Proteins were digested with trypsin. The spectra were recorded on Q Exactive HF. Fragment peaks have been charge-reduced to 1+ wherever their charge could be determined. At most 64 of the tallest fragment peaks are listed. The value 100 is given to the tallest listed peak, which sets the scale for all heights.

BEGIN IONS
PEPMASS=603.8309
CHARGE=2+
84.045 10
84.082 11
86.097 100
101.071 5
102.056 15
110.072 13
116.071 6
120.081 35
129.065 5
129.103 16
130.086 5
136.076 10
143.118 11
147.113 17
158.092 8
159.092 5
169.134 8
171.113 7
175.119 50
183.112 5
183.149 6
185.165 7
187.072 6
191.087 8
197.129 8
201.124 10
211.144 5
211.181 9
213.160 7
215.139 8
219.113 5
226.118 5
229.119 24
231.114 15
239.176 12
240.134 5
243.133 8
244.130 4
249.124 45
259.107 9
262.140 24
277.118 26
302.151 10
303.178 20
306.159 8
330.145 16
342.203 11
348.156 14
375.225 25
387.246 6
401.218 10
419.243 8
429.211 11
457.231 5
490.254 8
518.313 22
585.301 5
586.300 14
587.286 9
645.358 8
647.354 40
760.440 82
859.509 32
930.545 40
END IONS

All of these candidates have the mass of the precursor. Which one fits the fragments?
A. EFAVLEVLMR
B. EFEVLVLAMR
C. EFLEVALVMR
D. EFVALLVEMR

EFAVLEVLMR, listed as A. Ion types: b and y; matched: 10 for A, 4 for B, 5 for C and 6 for D.

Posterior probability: 0.99
Labelled peaks:
175.119  y1
306.159  y2
419.243  y3
518.313  y4
647.354  y5
760.440  y6
859.509  y7
930.545  y8
277.118  b2
348.156  b3
158.092  y1-17
259.107  b2-18
330.145  b3-18
429.211  b4-18
102.056  a1
249.124  a2
143.118  AV-28 internal
171.113  AV internal
185.165  VL-28 internal
201.124  EV-28 internal
213.160  VL internal
215.139  LE-28 internal
219.113  FA internal
229.119  EV internal
243.133  LE internal
342.203  VLE internal
84.045  imm. E-18
86.097  imm. L/I
120.081  imm. F